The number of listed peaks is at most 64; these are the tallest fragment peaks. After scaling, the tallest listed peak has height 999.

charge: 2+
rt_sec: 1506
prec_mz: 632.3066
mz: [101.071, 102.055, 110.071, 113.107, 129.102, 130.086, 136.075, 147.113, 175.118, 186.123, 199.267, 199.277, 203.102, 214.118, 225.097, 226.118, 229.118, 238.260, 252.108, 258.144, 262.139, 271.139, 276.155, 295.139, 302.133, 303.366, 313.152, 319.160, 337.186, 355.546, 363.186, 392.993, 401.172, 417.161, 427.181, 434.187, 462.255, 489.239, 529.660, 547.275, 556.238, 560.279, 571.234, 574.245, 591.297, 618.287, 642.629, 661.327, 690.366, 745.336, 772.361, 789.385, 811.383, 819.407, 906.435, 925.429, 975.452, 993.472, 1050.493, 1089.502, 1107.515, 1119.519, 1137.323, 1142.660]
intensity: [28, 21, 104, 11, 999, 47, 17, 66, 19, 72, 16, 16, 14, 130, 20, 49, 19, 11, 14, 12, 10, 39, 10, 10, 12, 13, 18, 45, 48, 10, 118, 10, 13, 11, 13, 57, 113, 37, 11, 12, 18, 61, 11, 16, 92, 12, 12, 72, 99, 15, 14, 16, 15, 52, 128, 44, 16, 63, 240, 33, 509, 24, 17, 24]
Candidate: [+57.0215]-VGGSSEVEVSEK, 0.80
Neutral mass: 1262.599 Da
Ions assigned: y1+ (147.113), y2+ (276.155), y3+ (363.186), y4+ (462.255), y5+ (591.297), y6+ (690.366), y7+ (819.407), y8+ (906.435), y9+ (993.472), y10+ (1050.493), y11+ (1107.515), b2+ (214.118), b3+ (271.139), b6+ (574.245), y1-NH3+ (130.086), y2-H2O+ (258.144), y9-H2O+ (975.452), y11-H2O+ (1089.502), b6-H2O+ (556.238), a1+ (129.102), a2+ (186.123), int. EV (229.118), imm. E (102.055)

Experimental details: Taxonomy: Schistosoma mansoni. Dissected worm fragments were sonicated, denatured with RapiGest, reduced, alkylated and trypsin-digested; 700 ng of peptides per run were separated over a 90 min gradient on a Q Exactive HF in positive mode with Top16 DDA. Sample details: material: esophageal fragment of adult worm; time: adult, 45 days after mouse infection. Proteins were proteolysed with trypsin. MS instrument: Q Exactive HF.